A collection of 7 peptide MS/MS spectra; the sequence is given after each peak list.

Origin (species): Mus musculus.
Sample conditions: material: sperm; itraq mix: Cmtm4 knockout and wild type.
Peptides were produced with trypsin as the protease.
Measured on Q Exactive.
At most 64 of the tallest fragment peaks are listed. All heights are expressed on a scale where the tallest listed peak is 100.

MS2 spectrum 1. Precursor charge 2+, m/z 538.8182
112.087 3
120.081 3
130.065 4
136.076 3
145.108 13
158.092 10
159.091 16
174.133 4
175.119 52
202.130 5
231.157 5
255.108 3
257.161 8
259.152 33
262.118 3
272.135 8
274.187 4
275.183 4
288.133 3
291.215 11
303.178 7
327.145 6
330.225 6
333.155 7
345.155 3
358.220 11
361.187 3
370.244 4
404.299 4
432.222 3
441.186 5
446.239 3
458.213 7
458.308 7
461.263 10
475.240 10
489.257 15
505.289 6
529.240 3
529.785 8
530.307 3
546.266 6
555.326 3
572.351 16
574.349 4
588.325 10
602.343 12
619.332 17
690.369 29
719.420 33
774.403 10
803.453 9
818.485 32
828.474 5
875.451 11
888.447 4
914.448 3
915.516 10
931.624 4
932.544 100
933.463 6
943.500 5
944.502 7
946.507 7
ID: [+144.1021]-NVFNALVR, near certain, 99%
Explained intensity: 49%
Backbone bonds with an ion: 7 of 7
Assignments: 112.087 is imm. R-NH3, 120.081 is imm. F, 145.108 is intact tag, 158.092 is y1-NH3, 175.119 is y1, 231.157 is a1, 257.161 is y2-NH3, 259.152 is b1, 262.118 is FN internal, 274.187 is y2, 330.225 is a2, 333.155 is FNA internal, 358.220 is b2, 361.187 is VFN internal, 370.244 is y3-NH3, 432.222 is VFNA internal, 446.239 is FNAL internal, 458.308 is y4, 505.289 is b3, 530.307 is p-NH3++, 555.326 is y5-NH3, 572.351 is y5, 619.332 is b4, 690.369 is b5, 719.420 is y6, 803.453 is b6, 818.485 is y7

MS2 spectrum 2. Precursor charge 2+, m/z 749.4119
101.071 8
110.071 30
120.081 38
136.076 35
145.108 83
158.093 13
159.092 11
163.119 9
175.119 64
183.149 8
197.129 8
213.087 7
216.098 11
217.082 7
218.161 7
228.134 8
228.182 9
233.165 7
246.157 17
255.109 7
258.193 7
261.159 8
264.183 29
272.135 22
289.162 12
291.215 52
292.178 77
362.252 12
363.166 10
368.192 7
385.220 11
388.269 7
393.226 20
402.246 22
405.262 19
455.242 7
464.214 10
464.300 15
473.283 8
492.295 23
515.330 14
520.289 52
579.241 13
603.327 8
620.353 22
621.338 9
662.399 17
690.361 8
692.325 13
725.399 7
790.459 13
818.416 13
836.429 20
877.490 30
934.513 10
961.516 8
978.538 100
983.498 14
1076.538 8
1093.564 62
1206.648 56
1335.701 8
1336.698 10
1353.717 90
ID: [+144.1021]-FIDTSQFILNR, near certain, 99%
Explained intensity: 67%
Backbone bonds with an ion: 10 of 10
Assignments: 101.071 is imm. Q, 120.081 is imm. F, 145.108 is intact tag, 158.093 is y1-NH3, 175.119 is y1, 216.098 is SQ internal, 217.082 is DT internal, 228.134 is LN internal, 233.165 is FI-CO internal, 261.159 is FI internal, 264.183 is a1, 272.135 is y2-NH3, 289.162 is y2, 292.178 is b1, 363.166 is SQF internal, 385.220 is y3-NH3, 402.246 is y3, 405.262 is b2, 464.214 is TSQF internal, 492.295 is a3, 515.330 is y4, 520.289 is b3, 603.327 is b4-H2O, 621.338 is b4, 662.399 is y5, 690.361 is b5-H2O, 790.459 is y6, 818.416 is b6-H2O, 836.429 is b6, 877.490 is y7, 961.516 is y8-NH3, 978.538 is y8, 983.498 is b7, 1076.538 is y9-NH3, 1093.564 is y9, 1206.648 is y10

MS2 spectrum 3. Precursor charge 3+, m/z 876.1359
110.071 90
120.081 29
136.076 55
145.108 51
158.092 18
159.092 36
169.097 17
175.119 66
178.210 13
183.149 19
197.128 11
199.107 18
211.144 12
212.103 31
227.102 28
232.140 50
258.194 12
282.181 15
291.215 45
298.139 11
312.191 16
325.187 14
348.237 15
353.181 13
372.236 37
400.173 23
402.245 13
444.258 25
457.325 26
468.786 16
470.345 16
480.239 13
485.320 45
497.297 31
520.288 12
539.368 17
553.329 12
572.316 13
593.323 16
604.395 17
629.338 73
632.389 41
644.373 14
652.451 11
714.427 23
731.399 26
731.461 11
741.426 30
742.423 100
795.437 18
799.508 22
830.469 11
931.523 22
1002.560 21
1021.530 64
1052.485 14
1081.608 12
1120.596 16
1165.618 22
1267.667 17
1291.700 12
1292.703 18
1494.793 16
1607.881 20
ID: [+144.1021]-ALDQGIPITSASYYATVSLEQVR, near certain, 99%
Explained intensity: 34%
Backbone bonds with an ion: 12 of 22
Assignments: 136.076 is imm. Y, 145.108 is intact tag, 158.092 is y1-NH3, 175.119 is y1, 312.191 is PIT internal, 402.245 is y3, 444.258 is b3, 572.316 is b4, 629.338 is b5, 644.373 is y5, 714.427 is a6, 731.399 is y6, 742.423 is b6, 830.469 is y7, 931.523 is y8, 1002.560 is y9, 1165.618 is y10

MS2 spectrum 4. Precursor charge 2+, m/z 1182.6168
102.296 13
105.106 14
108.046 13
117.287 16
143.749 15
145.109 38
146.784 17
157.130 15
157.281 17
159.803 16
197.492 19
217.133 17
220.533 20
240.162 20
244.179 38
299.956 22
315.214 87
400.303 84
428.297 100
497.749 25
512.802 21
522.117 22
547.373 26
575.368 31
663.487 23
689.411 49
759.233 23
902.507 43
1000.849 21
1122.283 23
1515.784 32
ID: [+144.1021]-VALFNC[+57.0215]PFGPTNPFTLATPR, very likely, 90%
Explained intensity: 57%
Backbone bonds with an ion: 7 of 19
Assignments: 145.109 is intact tag, 244.179 is b1, 315.214 is b2, 400.303 is a3, 428.297 is b3, 547.373 is a4, 575.368 is b4, 689.411 is b5, 902.507 is y8, 1515.784 is y14

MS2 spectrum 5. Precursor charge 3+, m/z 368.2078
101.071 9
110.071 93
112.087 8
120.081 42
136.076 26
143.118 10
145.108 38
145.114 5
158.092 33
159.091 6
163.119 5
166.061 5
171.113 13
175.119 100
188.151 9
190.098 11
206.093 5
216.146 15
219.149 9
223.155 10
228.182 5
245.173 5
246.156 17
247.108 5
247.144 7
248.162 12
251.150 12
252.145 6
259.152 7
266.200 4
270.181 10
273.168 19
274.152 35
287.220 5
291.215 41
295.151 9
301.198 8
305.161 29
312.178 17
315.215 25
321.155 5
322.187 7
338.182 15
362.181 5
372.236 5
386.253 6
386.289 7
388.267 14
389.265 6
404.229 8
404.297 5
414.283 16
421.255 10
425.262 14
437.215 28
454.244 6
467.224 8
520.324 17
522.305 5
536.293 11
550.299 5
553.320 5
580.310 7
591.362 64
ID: [+144.1021]-EYIQLHR, near certain, 99%
Explained intensity: 45%
Backbone bonds with an ion: 6 of 6
Assignments: 101.071 is imm. Q, 110.071 is imm. H, 112.087 is imm. R-NH3, 136.076 is imm. Y, 145.108 is intact tag, 158.092 is y1-NH3, 175.119 is y1, 246.156 is a1, 274.152 is b1, 295.151 is y2-NH3, 312.178 is y2, 425.262 is y3, 437.215 is b2, 522.305 is a3, 536.293 is y4-NH3, 550.299 is b3, 553.320 is y4

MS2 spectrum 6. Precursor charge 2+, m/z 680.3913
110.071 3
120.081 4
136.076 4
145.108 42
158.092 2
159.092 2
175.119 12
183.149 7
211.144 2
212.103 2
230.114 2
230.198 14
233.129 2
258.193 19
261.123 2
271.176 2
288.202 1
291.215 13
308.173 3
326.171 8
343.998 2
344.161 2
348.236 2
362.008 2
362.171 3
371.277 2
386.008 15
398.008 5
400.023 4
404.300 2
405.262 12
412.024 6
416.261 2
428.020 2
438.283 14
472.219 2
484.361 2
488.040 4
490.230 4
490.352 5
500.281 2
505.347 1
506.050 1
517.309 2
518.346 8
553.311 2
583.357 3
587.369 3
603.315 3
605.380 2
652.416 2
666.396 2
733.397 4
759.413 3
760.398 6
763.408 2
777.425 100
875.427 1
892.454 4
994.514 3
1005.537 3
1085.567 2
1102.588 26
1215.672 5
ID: [+144.1021]-IPLDPYTQLR, near certain, 99%
Explained intensity: 67%
Backbone bonds with an ion: 8 of 9
Assignments: 136.076 is imm. Y, 145.108 is intact tag, 158.092 is y1-NH3, 175.119 is y1, 183.149 is PL-CO internal, 211.144 is PL internal, 212.103 is TQ-H2O internal, 230.114 is TQ internal, 230.198 is a1, 233.129 is PY-CO internal, 258.193 is b1, 261.123 is PY internal, 271.176 is y2-NH3, 288.202 is y2, 326.171 is PLD internal, 344.161 is PYT-H2O internal, 362.171 is PYT internal, 416.261 is y3, 490.230 is PYTQ internal, 500.281 is y4-NH3, 517.309 is y4, 583.357 is b4, 603.315 is PYTQL internal, 759.413 is y6-H2O, 760.398 is y6-NH3, 777.425 is y6, 875.427 is y7-NH3, 892.454 is y7, 1005.537 is y8, 1085.567 is y9-NH3, 1102.588 is y9

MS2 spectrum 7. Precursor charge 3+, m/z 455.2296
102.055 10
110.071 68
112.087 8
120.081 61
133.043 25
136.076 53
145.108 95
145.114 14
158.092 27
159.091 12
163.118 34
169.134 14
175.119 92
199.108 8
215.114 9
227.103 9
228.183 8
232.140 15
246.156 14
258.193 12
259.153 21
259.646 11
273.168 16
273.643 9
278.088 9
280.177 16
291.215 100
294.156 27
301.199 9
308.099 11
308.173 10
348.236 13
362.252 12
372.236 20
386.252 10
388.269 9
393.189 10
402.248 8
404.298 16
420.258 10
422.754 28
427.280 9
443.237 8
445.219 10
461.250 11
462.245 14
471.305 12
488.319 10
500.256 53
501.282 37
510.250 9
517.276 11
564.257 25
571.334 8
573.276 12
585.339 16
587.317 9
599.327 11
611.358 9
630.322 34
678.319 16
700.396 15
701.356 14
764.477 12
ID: [+144.1021]-QLDEAVGNM[+15.9949]AR, near certain, 99%
Explained intensity: 35%
Backbone bonds with an ion: 9 of 10
Assignments: 102.055 is imm. E, 112.087 is imm. R-NH3, 145.108 is intact tag, 158.092 is y1-NH3, 175.119 is y1, 246.156 is y2, 273.168 is b1, 386.252 is b2, 393.189 is y3, 443.237 is y4-CH4SO, 500.256 is y5-CH4SO, 501.282 is b3, 564.257 is y5, 599.327 is y6-CH4SO, 630.322 is b4, 701.356 is b5